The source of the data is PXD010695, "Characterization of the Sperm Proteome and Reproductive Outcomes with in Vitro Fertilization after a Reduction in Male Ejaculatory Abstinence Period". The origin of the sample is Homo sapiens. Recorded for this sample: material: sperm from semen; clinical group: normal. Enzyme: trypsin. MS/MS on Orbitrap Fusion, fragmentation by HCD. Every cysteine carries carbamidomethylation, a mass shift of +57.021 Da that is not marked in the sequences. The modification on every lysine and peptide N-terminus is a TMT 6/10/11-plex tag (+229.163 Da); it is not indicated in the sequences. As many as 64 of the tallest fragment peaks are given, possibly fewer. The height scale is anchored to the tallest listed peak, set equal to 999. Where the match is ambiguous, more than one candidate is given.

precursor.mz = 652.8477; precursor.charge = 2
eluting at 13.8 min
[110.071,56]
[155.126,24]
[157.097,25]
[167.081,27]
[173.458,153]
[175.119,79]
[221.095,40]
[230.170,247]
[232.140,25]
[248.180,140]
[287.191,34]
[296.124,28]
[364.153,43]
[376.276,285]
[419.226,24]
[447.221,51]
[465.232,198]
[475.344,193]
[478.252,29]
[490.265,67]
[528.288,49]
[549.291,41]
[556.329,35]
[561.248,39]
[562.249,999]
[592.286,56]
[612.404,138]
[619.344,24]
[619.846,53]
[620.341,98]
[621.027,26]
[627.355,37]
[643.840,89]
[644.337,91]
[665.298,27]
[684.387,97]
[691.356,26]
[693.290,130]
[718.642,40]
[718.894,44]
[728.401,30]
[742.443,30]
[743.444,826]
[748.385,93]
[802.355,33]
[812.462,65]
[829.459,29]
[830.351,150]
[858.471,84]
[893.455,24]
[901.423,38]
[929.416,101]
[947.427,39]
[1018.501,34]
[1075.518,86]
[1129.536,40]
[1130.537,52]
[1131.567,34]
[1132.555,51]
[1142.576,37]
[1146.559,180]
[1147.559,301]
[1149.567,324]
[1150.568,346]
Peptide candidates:
  GCDMHVK | 99%
Modified residues: only the fixed ones
Molecular formula: C49[13C]8H95N13[15N]2O15S2
Species: Homo sapiens
Measured neutral mass: 1303.681 Da
Order taken from the database: none
Annotation:
[110.071,56] [immonium H]
[155.126,24] [?]
[157.097,25] [?]
[167.081,27] [?]
[173.458,153] [?]
[175.119,79] [?]
[221.095,40] [?]
[230.170,247] [cleaved tag]
[232.140,25] [?]
[248.180,140] [?]
[287.191,34] [b(1)]
[296.124,28] [?]
[364.153,43] [?]
[376.276,285] [y(1)]
[419.226,24] [a(2)]
[447.221,51] [b(2)]
[465.232,198] [?]
[475.344,193] [y(2)]
[478.252,29] [?]
[490.265,67] [?]
[528.288,49] [?]
[549.291,41] [?]
[556.329,35] [?]
[561.248,39] [?]
[562.249,999] [b(3)]
[592.286,56] [?]
[612.404,138] [y(3)]
[619.344,24] [?]
[619.846,53] [?]
[620.341,98] [?]
[621.027,26] [?]
[627.355,37] [?]
[643.840,89] [p-H2O²⁺]
[644.337,91] [p-NH3²⁺]
[665.298,27] [a(4)]
[684.387,97] [?]
[691.356,26] [?]
[693.290,130] [b(4)]
[718.642,40] [?]
[718.894,44] [?]
[728.401,30] [?]
[742.443,30] [?]
[743.444,826] [y(4)]
[748.385,93] [?]
[802.355,33] [a(5)]
[812.462,65] [?]
[829.459,29] [?]
[830.351,150] [b(5)]
[858.471,84] [y(5)]
[893.455,24] [?]
[901.423,38] [a(6)]
[929.416,101] [b(6)]
[947.427,39] [?]
[1018.501,34] [y(6)]
[1075.518,86] [?]
[1129.536,40] [?]
[1130.537,52] [?]
[1131.567,34] [?]
[1132.555,51] [?]
[1142.576,37] [?]
[1146.559,180] [?]
[1147.559,301] [?]
[1149.567,324] [?]
[1150.568,346] [?]